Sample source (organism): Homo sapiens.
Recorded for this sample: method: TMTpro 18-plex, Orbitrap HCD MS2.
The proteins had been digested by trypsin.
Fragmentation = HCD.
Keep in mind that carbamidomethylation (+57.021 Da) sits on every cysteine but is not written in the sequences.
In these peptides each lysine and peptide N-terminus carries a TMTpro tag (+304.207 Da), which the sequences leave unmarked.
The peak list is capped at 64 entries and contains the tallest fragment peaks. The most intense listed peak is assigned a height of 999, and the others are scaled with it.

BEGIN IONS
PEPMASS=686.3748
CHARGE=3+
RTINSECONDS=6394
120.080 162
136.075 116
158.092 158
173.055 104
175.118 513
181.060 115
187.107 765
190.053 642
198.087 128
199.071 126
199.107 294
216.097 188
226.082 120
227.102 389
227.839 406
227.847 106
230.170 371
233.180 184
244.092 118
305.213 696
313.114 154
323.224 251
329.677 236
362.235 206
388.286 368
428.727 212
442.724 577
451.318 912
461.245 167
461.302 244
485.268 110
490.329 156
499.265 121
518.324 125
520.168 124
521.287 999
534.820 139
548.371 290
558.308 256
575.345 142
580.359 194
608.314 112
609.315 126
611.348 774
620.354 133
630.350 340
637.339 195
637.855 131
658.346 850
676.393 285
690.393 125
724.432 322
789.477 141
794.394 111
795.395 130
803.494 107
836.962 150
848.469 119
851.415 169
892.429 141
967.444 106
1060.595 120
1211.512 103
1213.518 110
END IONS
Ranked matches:
1. QEAGDSPPPAPGTPK - highly likely
Calculated monoisotopic mass: 2056.1086 Da
Explained intensity: 14%
Backbone bonds with an ion: 5 of 14
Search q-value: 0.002
Precursor neutral mass: 2056.103 Da
Ion assignments:
305.213: whole tag
451.318: y1
534.820: y8²⁺
548.371: y2
803.494: y5
892.429: b6